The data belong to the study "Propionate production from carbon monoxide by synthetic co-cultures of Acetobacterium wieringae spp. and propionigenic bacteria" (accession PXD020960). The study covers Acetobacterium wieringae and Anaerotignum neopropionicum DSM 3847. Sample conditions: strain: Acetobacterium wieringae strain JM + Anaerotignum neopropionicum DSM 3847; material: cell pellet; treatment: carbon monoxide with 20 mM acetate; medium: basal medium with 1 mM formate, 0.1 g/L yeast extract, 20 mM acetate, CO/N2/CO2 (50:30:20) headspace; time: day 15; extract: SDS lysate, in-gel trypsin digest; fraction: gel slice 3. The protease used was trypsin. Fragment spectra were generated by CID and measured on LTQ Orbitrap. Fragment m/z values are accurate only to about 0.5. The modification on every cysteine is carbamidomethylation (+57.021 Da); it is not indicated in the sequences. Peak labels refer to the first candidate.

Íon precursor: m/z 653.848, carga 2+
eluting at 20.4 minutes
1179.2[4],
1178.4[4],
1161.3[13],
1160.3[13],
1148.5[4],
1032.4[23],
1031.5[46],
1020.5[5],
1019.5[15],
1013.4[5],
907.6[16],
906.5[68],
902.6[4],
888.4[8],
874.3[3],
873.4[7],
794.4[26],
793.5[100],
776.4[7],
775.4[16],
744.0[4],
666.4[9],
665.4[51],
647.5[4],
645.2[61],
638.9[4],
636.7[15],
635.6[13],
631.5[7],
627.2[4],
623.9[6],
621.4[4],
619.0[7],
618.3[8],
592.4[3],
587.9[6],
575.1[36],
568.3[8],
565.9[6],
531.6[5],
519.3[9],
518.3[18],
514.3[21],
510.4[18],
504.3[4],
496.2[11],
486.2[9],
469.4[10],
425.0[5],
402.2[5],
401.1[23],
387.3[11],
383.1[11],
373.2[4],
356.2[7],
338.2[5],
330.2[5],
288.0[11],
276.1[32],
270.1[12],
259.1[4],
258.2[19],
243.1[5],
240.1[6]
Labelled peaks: 793.5 (y6+), 906.5 (y7+), 645.2 (precursor-H2O++), 665.4 (y5+), 1031.5 (b9+), 575.1 (y9++), 276.1 (y2+), 794.4 (y6+ isotope), 401.1 (b4+), 1032.4 (b9+ isotope), 514.3 (b5+), 258.2 (y2-H2O+), 510.4 (y8++), 775.4 (y6-H2O+), 907.6 (y7+ isotope), 1019.5 (y8+), 270.1 (b3-H2O+), 383.1 (b4-H2O+), 496.2 (b5-H2O+), 387.3 (y3-H2O+), 288.0 (b3+), 666.4 (y5+ isotope), 486.2 (a5+), 618.3 (y10++), 568.3 (y4+), 888.4 (y7-H2O+), 402.2 (b4+ isotope), 1020.5 (y8+ isotope), 1013.4 (b9-H2O+), 902.6 (b8+), 1148.5 (y9+), 373.2 (a4+)
Best hit: ASELIKPYEEK (99%)
Modified residues: none; Theoretical neutral mass: 1305.6816 Da; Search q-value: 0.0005; Taxon: Anaerotignum neopropionicum; Precursor neutral mass: 1305.681 Da